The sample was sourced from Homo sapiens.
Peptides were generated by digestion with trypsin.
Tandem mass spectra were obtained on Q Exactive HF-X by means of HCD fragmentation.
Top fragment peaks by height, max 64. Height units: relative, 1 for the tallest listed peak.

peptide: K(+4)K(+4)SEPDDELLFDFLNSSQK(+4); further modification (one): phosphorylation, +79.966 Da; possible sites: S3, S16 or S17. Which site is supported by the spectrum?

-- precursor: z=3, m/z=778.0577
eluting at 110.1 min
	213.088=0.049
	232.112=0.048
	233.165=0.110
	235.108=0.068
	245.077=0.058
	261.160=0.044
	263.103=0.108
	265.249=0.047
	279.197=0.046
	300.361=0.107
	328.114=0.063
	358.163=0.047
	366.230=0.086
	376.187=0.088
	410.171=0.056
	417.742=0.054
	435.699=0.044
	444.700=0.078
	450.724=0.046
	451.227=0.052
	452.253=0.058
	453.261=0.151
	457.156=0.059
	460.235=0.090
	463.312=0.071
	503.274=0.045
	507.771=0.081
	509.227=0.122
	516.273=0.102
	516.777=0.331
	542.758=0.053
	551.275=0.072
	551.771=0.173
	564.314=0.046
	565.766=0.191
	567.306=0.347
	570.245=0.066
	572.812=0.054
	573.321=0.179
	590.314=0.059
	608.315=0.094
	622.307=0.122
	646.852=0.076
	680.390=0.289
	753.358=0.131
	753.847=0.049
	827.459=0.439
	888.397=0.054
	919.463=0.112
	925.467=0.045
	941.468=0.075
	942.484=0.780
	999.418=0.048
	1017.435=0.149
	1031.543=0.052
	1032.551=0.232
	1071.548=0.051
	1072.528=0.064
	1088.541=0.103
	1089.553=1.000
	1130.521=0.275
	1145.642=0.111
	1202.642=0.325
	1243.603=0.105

Judged by y7+ at 827.459, y8+ at 942.484 and y9+ at 1089.553, the fit is to S3 and not to S16. Ion evidence (y7+ at 827.459, y8+ at 942.484 and y9+ at 1089.553) fits S3, not S17. The modification is assigned to S3: K(+4)K(+4)S(ph)EPDDELLFDFLNSSQK(+4).

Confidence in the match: 0.99
Annotation:
- 1089.55: y9+
- 942.48: y8+
- 827.46: y7+
- 567.31: y5+
- 516.78: b9-H3PO4++
- 1202.64: y10+
- 680.39: y6+
- 1130.52: b9+
- 1032.55: b9-H3PO4+
- 565.77: b9++
- 573.32: b10-H3PO4++
- 453.26: y4+
- 1017.44: b8+
- 753.36: b12++
- 622.31: b10++
- 509.23: b8++
- 919.46: b8-H3PO4+
- 1145.64: b10-H3PO4+
- 233.17: LF-CO internal
- 263.10: FD internal
- 1243.60: b10+
- 460.24: b8-H3PO4++
- 376.19: LFD internal
- 366.23: y3+
- 444.70: b7++
- 646.85: b11-H3PO4++
- 463.31: b4-H3PO4+
- 235.11: FD-CO internal
- 570.25: PDDEL internal
- 1072.53: y9-NH3+
- 328.11: PDD internal
- 457.16: EPDD internal
- 245.08: DE internal
- 410.17: FDF internal
- 888.40: b7+
- 1071.55: y9-H2O+
- 213.09: PD internal
- 999.42: b8-H2O+
- 265.25: b2+
- 358.16: DEL internal
- 279.20: y2+
- 925.47: y8-NH3+
- 261.16: LF internal
- 435.70: b7-H2O++